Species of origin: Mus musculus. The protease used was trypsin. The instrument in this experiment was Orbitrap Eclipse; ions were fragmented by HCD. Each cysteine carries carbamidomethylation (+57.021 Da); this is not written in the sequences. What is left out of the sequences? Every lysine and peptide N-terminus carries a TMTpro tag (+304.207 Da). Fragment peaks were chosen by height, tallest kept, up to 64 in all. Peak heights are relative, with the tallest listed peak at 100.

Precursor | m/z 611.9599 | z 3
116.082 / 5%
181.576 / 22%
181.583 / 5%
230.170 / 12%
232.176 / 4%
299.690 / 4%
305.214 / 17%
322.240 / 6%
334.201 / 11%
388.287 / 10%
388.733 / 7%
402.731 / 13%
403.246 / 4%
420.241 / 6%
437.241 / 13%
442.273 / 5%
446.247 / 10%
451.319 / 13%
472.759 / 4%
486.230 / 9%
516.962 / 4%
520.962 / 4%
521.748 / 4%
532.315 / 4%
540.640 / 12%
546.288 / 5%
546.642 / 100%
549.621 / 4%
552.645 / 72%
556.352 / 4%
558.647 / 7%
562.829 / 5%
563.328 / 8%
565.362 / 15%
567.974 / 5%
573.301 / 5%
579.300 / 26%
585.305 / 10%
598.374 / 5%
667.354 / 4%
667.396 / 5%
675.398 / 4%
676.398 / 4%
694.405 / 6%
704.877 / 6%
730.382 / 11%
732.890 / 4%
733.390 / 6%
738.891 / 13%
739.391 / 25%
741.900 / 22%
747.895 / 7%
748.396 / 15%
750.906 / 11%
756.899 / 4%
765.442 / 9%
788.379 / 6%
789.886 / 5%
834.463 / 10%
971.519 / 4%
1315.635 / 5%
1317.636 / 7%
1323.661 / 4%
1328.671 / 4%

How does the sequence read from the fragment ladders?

Precursor (3+) at m/z 611.9599: neutral mass 1832.858 Da.

The y series is read from the C-terminus and starts from water plus a proton (19.018):
y1 451.319: +432.301 = K(+304.21)
y? 565.362: +114.043 = a mass that would fit N, or G + G
y? 694.405: +129.043 = E
y? 765.442: +71.037 = A
Beyond the last y ion, up to the whole peptide (MH+): 1068.42 = residues left unassigned

From a start of one proton (1.007), the b ions read from the N-terminal end:
b1 442.273: +441.266 = H with the terminal +304.21
b2 598.374: +156.101 = R

Between the cleavages of b 598.374 and y 765.442, by the precursor mass: 471.06 = residues left unassigned

Result: HR[gap 471.06]AE[gap 114.043]K, incomplete where a mass is shown.

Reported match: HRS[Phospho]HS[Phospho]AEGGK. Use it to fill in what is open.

- S[Phospho]HS[Phospho]: calculated 471.056, observed 471.06
- GG: calculated 114.043, observed 114.043
Total: 1832.858 Da calculated, 1832.858 Da from the precursor.

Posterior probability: 0.99
Matched peaks: {"451.319": "y1 +K", "565.362": "y3 +GG", "694.405": "y4 +E", "765.442": "y5 +A", "442.273": "b1 +H", "598.374": "b2 +R", "299.690": "b2++", "676.398": "y4-H2O", "834.463": "y6-H3PO4", "971.519": "y7-H3PO4", "667.396": "b3-H3PO4", "334.201": "b3-H3PO4++", "402.731": "b4-H3PO4++", "486.230": "b5-H3PO4++", "521.748": "b6-H3PO4++", "579.300": "parent-H3PO4+++", "305.214": "whole tag"}